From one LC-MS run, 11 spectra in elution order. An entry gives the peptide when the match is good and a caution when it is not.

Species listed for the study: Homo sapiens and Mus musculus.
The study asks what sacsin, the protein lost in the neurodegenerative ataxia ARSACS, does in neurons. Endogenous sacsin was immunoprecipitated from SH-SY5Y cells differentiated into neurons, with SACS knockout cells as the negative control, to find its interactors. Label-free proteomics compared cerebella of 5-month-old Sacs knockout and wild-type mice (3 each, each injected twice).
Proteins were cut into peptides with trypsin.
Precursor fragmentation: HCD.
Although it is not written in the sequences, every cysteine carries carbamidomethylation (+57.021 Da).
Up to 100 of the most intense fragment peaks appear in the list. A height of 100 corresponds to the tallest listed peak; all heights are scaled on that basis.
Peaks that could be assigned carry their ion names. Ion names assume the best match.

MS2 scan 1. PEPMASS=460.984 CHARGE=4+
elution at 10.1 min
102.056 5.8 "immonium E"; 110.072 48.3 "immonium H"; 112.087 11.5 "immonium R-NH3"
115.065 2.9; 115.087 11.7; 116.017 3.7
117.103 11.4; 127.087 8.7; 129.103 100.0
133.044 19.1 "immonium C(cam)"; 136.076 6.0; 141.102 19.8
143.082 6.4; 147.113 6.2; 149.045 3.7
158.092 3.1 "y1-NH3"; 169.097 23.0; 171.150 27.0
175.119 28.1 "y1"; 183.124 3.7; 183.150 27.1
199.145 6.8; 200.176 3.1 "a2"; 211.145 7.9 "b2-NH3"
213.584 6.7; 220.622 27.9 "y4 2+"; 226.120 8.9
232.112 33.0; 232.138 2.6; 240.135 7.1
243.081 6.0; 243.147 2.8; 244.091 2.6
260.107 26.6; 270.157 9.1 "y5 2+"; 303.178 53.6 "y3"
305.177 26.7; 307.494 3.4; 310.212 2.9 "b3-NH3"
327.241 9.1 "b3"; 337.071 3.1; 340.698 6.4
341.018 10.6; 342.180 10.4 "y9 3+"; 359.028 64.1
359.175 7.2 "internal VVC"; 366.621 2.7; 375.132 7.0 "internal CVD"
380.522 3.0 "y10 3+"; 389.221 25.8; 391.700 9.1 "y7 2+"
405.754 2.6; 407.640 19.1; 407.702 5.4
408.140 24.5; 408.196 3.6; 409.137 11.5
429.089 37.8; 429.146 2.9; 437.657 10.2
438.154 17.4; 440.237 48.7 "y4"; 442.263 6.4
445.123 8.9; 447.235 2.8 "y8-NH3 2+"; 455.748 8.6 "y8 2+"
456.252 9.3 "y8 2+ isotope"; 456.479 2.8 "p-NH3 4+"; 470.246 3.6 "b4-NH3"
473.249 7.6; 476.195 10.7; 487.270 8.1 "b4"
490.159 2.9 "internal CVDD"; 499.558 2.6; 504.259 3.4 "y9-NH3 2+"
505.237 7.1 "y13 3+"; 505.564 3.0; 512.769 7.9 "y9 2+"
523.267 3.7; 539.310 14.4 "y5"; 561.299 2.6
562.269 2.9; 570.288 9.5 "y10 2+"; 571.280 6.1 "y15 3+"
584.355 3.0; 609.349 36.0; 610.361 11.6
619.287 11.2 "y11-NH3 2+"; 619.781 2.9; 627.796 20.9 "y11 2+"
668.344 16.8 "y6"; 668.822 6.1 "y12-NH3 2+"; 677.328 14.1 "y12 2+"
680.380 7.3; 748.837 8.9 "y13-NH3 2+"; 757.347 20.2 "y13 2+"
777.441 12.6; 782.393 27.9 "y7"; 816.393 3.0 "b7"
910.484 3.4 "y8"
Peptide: KVVCVDDNKNEVHGAR picked at isotope +1 (almost certain)
Molecular formula: C75H126N26O26S; Theoretical neutral mass: 1838.9057 Da; Share of listed intensity explained: 41%

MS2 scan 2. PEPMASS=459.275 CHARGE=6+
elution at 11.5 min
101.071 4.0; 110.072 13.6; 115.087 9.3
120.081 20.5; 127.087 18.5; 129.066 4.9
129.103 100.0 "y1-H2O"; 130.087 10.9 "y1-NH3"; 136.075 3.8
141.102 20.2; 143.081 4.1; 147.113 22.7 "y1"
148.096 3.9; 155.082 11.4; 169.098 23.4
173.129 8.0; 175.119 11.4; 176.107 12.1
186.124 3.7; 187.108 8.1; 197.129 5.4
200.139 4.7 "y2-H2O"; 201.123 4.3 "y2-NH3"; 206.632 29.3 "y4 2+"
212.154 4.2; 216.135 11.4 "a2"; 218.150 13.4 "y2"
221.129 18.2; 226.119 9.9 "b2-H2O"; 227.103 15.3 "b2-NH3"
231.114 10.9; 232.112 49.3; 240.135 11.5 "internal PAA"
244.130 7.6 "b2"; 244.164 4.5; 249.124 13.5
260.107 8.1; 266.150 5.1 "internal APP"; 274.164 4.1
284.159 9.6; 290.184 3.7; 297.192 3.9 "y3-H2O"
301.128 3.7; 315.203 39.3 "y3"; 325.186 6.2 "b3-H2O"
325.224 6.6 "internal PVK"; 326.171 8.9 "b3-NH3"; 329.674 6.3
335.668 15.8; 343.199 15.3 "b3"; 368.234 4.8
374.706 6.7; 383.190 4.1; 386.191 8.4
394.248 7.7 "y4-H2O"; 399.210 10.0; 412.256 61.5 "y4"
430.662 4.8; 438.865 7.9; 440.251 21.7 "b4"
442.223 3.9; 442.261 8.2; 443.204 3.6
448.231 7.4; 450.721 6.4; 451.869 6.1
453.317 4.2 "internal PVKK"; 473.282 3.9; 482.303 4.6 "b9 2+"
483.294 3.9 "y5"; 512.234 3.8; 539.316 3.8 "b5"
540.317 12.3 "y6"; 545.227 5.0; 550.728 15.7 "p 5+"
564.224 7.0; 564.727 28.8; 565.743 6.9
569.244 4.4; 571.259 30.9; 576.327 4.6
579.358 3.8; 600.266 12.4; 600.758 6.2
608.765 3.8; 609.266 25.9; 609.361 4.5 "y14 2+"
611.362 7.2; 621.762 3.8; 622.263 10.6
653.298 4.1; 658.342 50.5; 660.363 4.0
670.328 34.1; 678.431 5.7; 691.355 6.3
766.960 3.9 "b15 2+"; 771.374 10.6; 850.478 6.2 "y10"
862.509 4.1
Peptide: KDVPVKKPAGPSISKPAAKPAAAGAPPAK picked at isotope +1 (almost certain)
Molecular formula: C125H213N35O34; Theoretical neutral mass: 2748.6014 Da; Share of listed intensity explained: 40%

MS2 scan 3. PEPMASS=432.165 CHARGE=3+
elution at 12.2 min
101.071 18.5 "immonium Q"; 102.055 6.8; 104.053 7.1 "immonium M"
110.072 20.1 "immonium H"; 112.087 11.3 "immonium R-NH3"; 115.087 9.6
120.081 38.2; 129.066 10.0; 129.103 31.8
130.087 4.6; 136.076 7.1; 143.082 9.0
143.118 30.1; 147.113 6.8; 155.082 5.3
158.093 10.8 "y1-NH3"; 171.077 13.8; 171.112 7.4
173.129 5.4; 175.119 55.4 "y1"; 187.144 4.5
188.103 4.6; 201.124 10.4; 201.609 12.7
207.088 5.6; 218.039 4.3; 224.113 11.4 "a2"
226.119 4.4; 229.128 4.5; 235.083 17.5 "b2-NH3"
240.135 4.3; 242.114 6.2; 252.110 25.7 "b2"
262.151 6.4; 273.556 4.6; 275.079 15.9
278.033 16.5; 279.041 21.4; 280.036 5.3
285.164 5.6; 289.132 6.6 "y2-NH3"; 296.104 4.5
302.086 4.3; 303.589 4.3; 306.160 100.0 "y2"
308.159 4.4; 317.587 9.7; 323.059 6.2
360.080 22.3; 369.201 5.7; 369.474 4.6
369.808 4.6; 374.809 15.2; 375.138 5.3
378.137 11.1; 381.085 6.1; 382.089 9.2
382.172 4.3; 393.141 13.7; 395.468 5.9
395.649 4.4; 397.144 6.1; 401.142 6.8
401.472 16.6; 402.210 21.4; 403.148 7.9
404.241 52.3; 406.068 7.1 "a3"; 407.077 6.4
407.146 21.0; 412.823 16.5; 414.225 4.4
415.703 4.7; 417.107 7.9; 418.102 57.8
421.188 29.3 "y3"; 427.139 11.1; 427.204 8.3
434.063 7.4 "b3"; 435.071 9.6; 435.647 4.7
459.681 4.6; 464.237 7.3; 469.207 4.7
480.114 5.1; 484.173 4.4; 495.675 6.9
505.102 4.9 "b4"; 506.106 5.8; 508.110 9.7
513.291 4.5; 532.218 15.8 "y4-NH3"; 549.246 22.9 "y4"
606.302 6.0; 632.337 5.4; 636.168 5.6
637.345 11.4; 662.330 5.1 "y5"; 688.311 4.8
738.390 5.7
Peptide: NHEAQIQDMR with an iron(III) ion in place of three protons (+52.911 Da) (unlocalised) (highly likely)

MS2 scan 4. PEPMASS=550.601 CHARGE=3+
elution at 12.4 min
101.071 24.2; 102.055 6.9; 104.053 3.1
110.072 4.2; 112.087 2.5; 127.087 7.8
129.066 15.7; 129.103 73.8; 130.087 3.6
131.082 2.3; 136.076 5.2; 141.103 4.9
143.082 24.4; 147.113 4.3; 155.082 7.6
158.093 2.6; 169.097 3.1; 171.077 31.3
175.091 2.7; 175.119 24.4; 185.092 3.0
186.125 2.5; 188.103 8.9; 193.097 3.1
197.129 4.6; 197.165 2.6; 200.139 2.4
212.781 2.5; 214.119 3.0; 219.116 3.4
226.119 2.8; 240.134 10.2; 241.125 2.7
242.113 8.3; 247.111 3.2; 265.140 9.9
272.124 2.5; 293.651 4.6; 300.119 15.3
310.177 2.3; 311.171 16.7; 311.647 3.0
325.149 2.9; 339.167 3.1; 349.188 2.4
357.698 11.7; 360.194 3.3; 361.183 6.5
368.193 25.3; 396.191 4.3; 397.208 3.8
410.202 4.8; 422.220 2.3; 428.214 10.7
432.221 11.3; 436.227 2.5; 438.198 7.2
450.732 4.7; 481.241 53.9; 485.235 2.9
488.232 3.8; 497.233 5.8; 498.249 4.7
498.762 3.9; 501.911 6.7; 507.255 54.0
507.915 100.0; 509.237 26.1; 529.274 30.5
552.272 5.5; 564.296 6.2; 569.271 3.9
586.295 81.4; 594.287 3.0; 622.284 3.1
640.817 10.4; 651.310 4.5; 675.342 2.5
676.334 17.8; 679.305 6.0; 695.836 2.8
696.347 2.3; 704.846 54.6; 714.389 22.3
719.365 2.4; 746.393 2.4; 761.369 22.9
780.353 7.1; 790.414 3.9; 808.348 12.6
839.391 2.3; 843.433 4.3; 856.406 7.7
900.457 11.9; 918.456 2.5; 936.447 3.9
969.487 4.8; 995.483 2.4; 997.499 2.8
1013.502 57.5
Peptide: no peptide assigned

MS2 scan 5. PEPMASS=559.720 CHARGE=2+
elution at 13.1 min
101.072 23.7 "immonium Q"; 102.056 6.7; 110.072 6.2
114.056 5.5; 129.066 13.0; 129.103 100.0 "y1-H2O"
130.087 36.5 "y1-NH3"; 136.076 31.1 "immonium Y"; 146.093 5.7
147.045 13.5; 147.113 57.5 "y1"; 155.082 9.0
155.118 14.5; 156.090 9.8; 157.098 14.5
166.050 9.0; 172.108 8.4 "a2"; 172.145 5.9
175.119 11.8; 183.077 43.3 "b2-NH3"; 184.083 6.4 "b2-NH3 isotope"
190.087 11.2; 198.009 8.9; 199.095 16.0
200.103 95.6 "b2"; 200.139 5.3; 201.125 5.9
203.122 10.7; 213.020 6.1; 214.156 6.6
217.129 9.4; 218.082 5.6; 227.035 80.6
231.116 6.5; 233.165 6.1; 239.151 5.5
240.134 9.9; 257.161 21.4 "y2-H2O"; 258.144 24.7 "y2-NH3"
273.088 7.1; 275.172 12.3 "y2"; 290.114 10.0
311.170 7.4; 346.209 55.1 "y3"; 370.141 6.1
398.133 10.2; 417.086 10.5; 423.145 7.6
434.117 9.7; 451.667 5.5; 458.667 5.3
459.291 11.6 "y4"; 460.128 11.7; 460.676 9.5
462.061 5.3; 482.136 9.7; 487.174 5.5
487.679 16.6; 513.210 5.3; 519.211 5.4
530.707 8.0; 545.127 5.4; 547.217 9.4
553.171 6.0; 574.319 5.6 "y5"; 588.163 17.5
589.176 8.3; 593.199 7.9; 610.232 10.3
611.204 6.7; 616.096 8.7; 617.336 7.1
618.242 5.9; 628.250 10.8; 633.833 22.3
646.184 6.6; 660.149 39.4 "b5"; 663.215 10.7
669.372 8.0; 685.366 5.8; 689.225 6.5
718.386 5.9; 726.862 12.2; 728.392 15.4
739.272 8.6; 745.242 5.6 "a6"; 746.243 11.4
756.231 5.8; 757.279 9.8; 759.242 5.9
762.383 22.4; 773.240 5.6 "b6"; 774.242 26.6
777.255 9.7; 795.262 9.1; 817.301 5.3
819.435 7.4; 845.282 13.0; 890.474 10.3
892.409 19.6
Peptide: AQYEDIAQK with an iron(III) ion in place of three protons (+52.911 Da) (unlocalised) (highly likely)

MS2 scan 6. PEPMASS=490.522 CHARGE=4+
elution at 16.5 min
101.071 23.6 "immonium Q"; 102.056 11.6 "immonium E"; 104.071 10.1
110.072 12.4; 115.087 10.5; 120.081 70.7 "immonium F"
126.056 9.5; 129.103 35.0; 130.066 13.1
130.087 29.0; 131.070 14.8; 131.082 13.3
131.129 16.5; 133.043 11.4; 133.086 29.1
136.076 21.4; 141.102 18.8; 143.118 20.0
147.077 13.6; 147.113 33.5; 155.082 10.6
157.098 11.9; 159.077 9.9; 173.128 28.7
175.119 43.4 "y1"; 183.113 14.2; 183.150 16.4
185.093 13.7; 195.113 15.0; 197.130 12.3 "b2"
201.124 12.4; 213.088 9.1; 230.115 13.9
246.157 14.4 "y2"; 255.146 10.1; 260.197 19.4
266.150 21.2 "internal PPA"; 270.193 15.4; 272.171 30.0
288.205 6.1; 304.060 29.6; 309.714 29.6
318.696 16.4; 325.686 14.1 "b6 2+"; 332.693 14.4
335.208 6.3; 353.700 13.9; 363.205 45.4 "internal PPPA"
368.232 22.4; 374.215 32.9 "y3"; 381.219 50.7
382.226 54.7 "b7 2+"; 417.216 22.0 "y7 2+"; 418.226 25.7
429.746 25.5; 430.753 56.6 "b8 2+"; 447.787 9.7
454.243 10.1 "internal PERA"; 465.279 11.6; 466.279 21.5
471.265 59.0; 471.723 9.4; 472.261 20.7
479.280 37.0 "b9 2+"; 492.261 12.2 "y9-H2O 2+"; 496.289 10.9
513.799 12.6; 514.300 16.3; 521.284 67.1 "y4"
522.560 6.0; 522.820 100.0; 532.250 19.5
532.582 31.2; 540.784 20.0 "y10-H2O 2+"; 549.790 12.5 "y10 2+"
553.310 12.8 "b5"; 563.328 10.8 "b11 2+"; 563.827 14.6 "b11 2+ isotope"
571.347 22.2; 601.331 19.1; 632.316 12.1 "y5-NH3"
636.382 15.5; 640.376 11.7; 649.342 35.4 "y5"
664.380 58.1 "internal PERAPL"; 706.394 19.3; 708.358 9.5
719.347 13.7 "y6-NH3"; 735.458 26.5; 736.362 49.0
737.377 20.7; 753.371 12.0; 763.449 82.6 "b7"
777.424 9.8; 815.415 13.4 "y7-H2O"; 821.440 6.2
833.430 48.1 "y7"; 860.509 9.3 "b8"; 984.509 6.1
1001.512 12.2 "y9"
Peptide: VPERAPLPPPAPSQFQAR picked at isotope +1 (almost certain)
Molecular formula: C89H140N26O24; Theoretical neutral mass: 1957.0534 Da; Share of listed intensity explained: 40%

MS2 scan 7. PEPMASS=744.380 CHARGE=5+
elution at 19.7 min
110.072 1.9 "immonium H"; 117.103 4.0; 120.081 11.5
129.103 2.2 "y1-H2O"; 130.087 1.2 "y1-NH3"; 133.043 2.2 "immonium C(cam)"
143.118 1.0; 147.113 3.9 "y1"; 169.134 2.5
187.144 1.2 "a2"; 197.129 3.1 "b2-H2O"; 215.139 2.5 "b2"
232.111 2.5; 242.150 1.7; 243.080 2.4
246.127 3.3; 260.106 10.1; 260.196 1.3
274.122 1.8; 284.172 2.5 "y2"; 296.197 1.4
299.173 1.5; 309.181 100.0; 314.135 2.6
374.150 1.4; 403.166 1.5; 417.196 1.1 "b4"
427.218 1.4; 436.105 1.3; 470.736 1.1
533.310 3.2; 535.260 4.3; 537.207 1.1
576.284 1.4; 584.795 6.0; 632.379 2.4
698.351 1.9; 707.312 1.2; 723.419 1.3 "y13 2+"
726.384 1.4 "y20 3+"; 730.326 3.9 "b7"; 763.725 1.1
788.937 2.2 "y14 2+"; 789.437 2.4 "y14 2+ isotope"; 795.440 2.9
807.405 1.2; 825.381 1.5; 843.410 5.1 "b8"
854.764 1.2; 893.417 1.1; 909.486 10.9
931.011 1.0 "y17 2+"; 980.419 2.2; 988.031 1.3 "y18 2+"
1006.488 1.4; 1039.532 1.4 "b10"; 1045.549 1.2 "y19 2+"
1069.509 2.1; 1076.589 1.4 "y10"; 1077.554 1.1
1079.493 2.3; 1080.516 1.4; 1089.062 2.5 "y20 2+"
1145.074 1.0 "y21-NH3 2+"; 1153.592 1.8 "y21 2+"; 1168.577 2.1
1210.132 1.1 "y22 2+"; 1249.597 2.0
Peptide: LTSDPTDIPVVCLESDNGNIMIQKHDGITVAVHK picked at isotope +1 (highly likely)
Molecular formula: C159H262N44O54S2; Theoretical neutral mass: 3715.8549 Da; Share of listed intensity explained: 20%

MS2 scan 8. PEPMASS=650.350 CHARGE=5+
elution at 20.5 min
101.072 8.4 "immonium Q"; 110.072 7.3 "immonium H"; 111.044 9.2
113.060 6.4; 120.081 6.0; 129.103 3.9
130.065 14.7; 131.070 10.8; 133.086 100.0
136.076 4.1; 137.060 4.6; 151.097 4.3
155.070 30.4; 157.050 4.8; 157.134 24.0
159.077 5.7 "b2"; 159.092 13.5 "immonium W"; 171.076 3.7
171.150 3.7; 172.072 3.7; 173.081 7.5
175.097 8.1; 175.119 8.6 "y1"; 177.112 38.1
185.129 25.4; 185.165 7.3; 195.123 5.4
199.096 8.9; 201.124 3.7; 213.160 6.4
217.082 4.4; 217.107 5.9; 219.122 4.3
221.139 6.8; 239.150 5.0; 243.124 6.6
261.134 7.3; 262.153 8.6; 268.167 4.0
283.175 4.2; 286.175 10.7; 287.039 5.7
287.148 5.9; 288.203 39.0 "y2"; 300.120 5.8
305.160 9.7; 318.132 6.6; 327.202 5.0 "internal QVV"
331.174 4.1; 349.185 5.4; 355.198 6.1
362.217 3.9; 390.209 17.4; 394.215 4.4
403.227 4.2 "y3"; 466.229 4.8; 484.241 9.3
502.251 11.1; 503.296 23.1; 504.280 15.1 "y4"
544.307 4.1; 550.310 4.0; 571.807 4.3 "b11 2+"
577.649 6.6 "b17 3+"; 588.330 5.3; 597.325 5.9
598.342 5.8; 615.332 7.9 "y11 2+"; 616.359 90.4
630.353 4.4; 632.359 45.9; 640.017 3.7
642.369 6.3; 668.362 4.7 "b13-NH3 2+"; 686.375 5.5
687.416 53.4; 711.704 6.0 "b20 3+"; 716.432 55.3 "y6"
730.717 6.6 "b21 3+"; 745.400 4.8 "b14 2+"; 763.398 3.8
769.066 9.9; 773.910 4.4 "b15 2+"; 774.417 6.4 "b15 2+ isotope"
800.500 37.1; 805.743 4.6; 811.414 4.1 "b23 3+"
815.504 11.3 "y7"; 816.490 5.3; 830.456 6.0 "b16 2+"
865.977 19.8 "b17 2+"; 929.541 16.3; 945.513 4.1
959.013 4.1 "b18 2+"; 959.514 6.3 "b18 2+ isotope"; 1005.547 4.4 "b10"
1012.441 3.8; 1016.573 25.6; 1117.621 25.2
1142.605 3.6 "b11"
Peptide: TGLNALHQAVHPIHGLAWTDGNQVVLTDLR picked at isotope +1 (almost certain)
Molecular formula: C144H228N44O42; Theoretical neutral mass: 3245.7058 Da; Share of listed intensity explained: 23%

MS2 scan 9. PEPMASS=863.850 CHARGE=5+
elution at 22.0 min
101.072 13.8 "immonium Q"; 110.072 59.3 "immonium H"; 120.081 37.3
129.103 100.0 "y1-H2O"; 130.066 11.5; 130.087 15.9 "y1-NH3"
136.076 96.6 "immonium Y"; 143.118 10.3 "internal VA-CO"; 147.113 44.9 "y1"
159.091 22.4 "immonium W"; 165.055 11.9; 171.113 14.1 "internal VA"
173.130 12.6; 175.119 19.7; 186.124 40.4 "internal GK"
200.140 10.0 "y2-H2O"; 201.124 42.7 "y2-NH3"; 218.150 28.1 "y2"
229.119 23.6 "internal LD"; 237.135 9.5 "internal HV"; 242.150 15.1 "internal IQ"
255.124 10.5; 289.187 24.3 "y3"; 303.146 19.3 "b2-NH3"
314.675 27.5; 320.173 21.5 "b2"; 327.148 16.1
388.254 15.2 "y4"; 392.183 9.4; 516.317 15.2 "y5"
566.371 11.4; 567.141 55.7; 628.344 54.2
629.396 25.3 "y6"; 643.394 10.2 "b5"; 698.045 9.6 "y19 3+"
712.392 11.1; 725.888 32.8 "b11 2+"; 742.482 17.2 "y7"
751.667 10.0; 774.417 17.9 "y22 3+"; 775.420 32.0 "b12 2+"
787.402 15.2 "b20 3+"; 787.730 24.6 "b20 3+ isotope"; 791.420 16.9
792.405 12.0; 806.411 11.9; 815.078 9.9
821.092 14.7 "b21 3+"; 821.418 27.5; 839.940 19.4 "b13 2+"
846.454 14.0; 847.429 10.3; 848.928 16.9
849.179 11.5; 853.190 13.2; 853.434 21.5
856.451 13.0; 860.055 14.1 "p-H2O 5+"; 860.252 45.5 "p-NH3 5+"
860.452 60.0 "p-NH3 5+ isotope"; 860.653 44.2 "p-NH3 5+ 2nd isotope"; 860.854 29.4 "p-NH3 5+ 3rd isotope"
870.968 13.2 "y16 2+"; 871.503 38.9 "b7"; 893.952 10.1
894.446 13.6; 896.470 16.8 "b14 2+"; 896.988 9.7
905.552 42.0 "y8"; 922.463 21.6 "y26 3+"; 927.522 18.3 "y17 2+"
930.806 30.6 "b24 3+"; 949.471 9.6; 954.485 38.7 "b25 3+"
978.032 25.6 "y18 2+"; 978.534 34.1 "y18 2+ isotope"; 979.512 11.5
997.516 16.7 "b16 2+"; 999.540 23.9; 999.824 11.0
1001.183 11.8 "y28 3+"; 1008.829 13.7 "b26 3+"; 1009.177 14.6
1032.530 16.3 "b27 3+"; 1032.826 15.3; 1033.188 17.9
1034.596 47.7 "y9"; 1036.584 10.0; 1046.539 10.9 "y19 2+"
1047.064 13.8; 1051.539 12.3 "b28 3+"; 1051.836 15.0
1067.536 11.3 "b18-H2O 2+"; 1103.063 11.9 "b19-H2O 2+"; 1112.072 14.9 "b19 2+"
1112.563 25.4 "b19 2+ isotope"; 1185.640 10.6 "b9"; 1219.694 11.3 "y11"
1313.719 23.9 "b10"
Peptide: YRPLILDQWQHVELSDGTAHTITDAYAGKEYIIQVAAK picked at isotope +1 (almost certain)
Molecular formula: C196H301N51O59; Theoretical neutral mass: 4313.2121 Da; Share of listed intensity explained: 71%

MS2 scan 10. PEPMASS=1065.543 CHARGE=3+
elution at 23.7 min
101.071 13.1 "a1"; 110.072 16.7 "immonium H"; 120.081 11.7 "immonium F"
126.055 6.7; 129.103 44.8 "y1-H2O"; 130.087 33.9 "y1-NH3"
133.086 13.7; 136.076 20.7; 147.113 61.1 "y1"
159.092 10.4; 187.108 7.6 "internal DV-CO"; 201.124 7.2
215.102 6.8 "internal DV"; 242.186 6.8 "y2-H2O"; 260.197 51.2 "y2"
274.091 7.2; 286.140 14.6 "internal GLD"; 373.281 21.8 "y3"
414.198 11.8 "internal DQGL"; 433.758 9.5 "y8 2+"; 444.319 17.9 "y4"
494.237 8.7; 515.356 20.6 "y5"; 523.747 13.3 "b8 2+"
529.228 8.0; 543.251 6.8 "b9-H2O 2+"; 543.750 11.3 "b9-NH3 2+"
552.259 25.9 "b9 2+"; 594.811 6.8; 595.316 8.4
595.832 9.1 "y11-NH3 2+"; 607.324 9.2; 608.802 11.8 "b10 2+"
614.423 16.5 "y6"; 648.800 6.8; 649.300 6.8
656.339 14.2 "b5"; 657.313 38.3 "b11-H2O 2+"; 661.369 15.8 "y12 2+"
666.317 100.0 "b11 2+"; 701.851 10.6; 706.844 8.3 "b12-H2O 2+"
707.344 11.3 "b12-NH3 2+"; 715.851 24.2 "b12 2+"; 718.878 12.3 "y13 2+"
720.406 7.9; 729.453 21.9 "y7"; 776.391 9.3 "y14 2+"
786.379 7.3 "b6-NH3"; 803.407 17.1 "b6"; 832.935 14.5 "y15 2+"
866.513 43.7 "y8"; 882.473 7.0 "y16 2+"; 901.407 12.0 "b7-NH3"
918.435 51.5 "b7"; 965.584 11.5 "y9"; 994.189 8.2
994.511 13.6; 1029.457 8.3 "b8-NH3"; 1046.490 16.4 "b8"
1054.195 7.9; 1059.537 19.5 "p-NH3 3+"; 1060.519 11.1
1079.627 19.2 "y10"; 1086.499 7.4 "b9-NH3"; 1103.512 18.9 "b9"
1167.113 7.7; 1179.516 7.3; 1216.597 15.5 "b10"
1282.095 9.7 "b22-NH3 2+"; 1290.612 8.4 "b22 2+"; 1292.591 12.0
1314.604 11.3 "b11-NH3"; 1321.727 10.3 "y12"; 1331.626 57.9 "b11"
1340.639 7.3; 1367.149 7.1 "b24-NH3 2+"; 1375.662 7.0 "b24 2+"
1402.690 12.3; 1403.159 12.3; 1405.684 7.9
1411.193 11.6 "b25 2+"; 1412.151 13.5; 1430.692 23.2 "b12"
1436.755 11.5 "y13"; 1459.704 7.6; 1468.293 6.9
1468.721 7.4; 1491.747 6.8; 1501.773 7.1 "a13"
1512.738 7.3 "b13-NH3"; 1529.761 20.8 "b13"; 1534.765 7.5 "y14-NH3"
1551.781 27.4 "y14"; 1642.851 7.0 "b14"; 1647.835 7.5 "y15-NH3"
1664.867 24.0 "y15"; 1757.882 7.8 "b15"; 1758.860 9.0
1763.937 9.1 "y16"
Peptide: QLREEFDQGLDVVLDDNQNVHDVAALLK picked at isotope +1 (almost certain)
Molecular formula: C138H221N39O48; Theoretical neutral mass: 3192.6051 Da; Share of listed intensity explained: 81%

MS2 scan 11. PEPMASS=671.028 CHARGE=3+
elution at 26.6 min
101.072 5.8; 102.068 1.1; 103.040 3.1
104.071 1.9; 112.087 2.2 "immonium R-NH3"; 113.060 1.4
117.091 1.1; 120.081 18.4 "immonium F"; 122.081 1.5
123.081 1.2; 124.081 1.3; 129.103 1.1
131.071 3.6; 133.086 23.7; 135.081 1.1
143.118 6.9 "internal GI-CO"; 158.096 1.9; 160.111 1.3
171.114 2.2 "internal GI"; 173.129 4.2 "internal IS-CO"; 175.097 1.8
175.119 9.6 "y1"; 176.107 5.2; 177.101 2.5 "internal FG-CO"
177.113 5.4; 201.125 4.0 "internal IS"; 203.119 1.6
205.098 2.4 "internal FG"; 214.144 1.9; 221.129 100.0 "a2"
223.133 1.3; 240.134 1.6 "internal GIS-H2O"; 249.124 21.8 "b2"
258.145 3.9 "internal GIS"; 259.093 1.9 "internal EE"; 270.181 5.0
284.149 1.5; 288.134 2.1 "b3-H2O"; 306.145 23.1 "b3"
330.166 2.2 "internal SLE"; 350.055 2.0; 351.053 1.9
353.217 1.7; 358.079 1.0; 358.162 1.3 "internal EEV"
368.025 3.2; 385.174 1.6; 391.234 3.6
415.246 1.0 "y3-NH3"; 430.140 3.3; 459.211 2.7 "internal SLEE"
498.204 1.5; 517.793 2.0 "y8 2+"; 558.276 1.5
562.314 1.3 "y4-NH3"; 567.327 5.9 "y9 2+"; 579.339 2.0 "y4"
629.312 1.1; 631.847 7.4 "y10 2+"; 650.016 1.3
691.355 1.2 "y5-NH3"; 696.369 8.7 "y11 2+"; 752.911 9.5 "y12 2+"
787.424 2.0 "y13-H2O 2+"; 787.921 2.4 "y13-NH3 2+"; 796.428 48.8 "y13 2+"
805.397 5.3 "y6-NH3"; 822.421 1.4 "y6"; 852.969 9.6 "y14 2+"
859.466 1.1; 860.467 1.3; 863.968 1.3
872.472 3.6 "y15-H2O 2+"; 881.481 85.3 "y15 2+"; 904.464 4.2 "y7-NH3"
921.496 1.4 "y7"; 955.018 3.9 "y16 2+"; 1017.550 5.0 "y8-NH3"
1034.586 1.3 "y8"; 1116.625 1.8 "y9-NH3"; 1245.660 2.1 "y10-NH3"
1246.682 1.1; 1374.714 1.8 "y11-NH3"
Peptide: TFGISLEEVLVNEFTRR picked at isotope +1 (almost certain)
Molecular formula: C90H144N24O28; Theoretical neutral mass: 2009.0582 Da; Share of listed intensity explained: 81%